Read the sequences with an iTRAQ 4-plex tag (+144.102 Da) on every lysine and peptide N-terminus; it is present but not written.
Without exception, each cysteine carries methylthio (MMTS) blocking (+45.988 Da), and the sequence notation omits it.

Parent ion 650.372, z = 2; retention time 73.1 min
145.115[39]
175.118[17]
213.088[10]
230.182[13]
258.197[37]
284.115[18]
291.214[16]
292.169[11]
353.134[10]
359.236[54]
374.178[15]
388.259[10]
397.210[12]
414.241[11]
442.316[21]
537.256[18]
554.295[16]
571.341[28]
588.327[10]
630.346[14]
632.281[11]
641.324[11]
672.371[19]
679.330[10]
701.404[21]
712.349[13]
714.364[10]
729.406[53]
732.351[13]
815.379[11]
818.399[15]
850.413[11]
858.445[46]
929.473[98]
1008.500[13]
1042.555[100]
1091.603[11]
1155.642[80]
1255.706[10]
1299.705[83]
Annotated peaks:
175.118: y1 +R
359.236: y3 +AL
672.371: y6 +TPD
858.445: y8 +EG
929.473: y9 +A
1042.555: y10 +I
258.197: b1 +I
442.316: b3 +IA
554.295: y5-NH3
712.349: y7-NH3
213.088: int. PD
397.210: int. PDAL
ID: IIAEGTPDALR [near certain]
Modifications: only the fixed ones
Share of listed intensity explained: 43%
Backbone bonds with an ion: 6 of 10
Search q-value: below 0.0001
Protein's organism: Acidithiobacillus ferrooxidans
Precursor neutral mass: 1298.729 Da
Order taken from the database: E4-G5, T6-D8, A9-L10

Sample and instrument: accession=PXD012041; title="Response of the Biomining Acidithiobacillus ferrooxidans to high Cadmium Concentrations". Origin (species): Acidithiobacillus ferrooxidans ATCC 53993. The study asks how the biomining acidophile Acidithiobacillus ferrooxidans ATCC 53993 copes with high cadmium concentrations. Cells grown without cadmium, cells adapted to 100 mM CdSO4 and cells given a 60 min shock in 75 mM CdSO4 were compared by iTRAQ 4-plex quantitative proteomics. The three labelled samples were pooled into one mix, which was injected three times as technical replicates. Cells washed, sonicated; proteins precipitated, reduced (TCEP), alkylated (MMTS), trypsin-digested, iTRAQ 4-plex labelled (114 control, 115 adapted 100 mM CdSO4, 116 75 mM CdSO4 shock), pooled; nanoLC C18 250 min gradient, TripleTOF 5600 IDA. Recorded for this sample: strain: ATCC 53993; material: cells; itraq mix: control (114), adapted to 100 mM CdSO4 (115), 60 min shock in 75 mM CdSO4 (116). Protein cleavage by trypsin. The instrument was TripleTOF 5600.